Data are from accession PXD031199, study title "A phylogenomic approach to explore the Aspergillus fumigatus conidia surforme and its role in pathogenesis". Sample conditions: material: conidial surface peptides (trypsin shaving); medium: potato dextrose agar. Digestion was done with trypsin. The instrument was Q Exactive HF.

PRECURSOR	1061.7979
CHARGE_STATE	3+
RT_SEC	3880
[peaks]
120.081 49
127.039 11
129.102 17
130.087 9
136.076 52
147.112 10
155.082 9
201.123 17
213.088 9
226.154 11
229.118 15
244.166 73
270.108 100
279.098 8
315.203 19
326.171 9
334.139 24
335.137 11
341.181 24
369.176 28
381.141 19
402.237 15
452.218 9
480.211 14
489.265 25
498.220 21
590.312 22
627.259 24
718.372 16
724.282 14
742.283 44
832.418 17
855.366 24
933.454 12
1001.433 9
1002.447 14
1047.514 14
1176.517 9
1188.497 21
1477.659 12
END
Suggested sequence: [Acetyl]-AEPGDVEEDLFADLYDADENTNQTSSAPK
ID confidence: probable, 90%
Modifications: acetylation on the N-terminus; Calculated mass: 3182.3688 Da; Error: +1.0 ppm; Share of listed intensity explained: 72%; Bond coverage: 11 of 28; Neutral mass: 3182.372 Da; Order taken from the database: A1-Y15, D16-E19
Peak annotations: imm F at 120.081; y1-H2O at 129.102; y1-NH3 at 130.087; imm Y at 136.076; y1 at 147.112; int. PG at 155.082; int. VE-CO at 201.123; y2-H2O at 226.154; int. VE at 229.118; y2 at 244.166; int. PGD at 270.108; int. YD at 279.098; y3 at 315.203; int. FAD at 334.139; int. PGDV at 369.176; y4 at 402.237; y5 at 489.265; int. PGDVE at 498.220; y6 at 590.312; int. PGDVEE at 627.259; y7 at 718.372; y8 at 832.418; y9 at 933.454; y10 at 1047.514; y14 at 1477.659